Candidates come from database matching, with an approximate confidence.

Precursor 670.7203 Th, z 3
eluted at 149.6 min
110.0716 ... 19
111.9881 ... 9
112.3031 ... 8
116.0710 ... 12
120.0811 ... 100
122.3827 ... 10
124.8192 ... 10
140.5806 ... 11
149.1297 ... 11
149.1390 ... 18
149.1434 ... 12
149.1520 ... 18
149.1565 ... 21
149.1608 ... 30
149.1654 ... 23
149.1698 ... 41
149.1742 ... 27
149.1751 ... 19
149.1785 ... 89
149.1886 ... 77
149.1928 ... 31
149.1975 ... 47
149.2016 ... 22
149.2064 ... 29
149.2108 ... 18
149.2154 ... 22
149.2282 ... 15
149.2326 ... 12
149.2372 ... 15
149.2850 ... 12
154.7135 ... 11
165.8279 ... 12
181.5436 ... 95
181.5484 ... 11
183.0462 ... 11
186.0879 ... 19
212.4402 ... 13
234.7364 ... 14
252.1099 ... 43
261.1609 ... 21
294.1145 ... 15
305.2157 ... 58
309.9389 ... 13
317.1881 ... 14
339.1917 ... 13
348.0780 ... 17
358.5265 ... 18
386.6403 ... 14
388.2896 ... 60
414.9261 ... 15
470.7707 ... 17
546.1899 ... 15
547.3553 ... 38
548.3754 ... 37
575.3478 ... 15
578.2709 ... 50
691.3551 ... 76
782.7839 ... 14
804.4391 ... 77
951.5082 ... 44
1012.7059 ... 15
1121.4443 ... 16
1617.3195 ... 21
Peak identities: 110.07 = immonium H; 116.07 = y1; 120.08 = immonium F; 252.11 = b2; 305.22 = tag ion; 548.38 = y2; 578.27 = b6; 691.36 = b7; 804.44 = b8; 951.51 = b9
Rank 1: HNPTGAILFLGQVNK[TMTpro]P
How sure: probable
Modifications: a TMTpro tag on K15
Theoretical neutral mass: 2009.1383 Da
Share of listed intensity explained: 30%
Bonds covered: 7 of 15
Protein: Glia-derived nexin (Serpine2, Q07235)
Location: 382-397
Organism: Mus musculus
Residues the ladder does not order: H1-N2, P3-A6, L10-N14

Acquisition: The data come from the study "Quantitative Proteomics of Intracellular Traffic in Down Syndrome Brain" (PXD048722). Sample species: Mus musculus. Sample conditions: strain: Ts65Dn x B6C3F1 offspring; material: cerebral cortex synaptic fraction; extract: Triton-insoluble synaptic fraction. Proteolysis: trypsin. Tandem mass spectra were obtained on Orbitrap Fusion.